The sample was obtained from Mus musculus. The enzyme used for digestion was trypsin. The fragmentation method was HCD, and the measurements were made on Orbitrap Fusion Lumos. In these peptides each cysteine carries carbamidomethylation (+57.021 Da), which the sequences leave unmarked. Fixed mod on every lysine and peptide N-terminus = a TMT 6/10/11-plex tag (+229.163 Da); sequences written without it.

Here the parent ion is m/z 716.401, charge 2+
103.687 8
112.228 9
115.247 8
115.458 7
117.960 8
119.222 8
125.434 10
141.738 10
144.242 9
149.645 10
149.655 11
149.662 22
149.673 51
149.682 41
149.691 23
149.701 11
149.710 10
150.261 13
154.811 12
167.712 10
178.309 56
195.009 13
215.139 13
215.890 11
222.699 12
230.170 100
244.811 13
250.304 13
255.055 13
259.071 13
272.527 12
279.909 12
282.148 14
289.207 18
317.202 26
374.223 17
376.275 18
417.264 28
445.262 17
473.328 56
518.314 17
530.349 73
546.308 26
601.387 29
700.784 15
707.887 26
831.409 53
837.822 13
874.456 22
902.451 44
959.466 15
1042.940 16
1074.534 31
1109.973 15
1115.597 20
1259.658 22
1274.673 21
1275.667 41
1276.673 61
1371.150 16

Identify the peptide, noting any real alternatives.
SGATGNNAGPK
Certainty: near certain

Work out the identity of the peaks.
376.275	y1+
473.328	y2+
530.349	y3+
601.387	y4+
1115.597	y10+
317.202	b1+
374.223	b2+
445.262	b3+
546.308	b4+
831.409	b7+
902.451	b8+
959.466	b9+
289.207	a1+
417.264	a3+
518.314	a4+
874.456	a8+
707.887	prec-NH3++
230.170	tag ion

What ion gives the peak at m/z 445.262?
The peak at m/z 445.262 is the ion b3+, which here means the first 3 residues (SGA), charge 1+.